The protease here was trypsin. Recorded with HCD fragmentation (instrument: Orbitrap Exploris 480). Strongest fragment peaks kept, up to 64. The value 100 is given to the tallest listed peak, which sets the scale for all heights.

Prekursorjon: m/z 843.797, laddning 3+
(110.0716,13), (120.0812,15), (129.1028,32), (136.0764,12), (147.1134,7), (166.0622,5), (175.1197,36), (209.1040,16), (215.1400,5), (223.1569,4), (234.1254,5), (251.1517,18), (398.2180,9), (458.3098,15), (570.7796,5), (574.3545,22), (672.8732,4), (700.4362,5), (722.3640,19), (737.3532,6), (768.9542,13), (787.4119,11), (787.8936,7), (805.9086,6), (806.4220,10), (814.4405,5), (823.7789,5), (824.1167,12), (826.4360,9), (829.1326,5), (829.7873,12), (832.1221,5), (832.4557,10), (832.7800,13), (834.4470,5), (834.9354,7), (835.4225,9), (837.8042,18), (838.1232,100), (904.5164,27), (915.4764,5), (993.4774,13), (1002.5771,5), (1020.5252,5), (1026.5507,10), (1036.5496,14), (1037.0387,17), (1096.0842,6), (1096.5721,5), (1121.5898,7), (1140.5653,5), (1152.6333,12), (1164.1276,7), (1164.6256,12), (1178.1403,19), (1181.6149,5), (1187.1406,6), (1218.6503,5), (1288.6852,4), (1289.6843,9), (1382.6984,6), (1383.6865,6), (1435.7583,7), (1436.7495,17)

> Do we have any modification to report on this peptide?
No.

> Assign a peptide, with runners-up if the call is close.
AHLREDAAEFLEKYRIEGILR
Posterior probability: 99%
Other possibilities: none close

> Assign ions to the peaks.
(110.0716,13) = immonium H, (120.0812,15) = immonium F, (129.1028,32) = none, (136.0764,12) = immonium Y, (147.1134,7) = none, (166.0622,5) = none, (175.1197,36) = y1, (209.1040,16) = b2, (215.1400,5) = none, (223.1569,4) = int(HL-CO), (234.1254,5) = none, (251.1517,18) = int(HL), (398.2180,9) = none, (458.3098,15) = y4, (570.7796,5) = b10++, (574.3545,22) = y9++, (672.8732,4) = none, (700.4362,5) = y6, (722.3640,19) = b6, (737.3532,6) = none, (768.9542,13) = y12++, (787.4119,11) = none, (787.8936,7) = none, (805.9086,6) = none, (806.4220,10) = none, (814.4405,5) = none, (823.7789,5) = none, (824.1167,12) = none, (826.4360,9) = none, (829.1326,5) = none, (829.7873,12) = none, (832.1221,5) = none, (832.4557,10) = none, (832.7800,13) = none, (834.4470,5) = none, (834.9354,7) = none, (835.4225,9) = none, (837.8042,18) = parent-H2O+++, (838.1232,100) = parent-NH3+++, (904.5164,27) = y15++, (915.4764,5) = b15++, (993.4774,13) = b9, (1002.5771,5) = y8-NH3, (1020.5252,5) = none, (1026.5507,10) = y17++, (1036.5496,14) = b17++, (1037.0387,17) = none, (1096.0842,6) = y18-NH3++, (1096.5721,5) = none, (1121.5898,7) = b19++, (1140.5653,5) = b10, (1152.6333,12) = y19-NH3++, (1164.1276,7) = none, (1164.6256,12) = none, (1178.1403,19) = b20++, (1181.6149,5) = none, (1187.1406,6) = none, (1218.6503,5) = none, (1288.6852,4) = none, (1289.6843,9) = none, (1382.6984,6) = b12, (1383.6865,6) = none, (1435.7583,7) = none, (1436.7495,17) = none

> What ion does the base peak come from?
The peak at m/z 838.1232 is the ion parent-NH3+++, which here means the whole peptide after loss of ammonia.

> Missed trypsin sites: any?
Cleavage did not occur after R4, K13 and R15; the total is 3.

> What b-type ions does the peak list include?
b2, b6, b9, b10, b12, b15, b17, b19 and b20.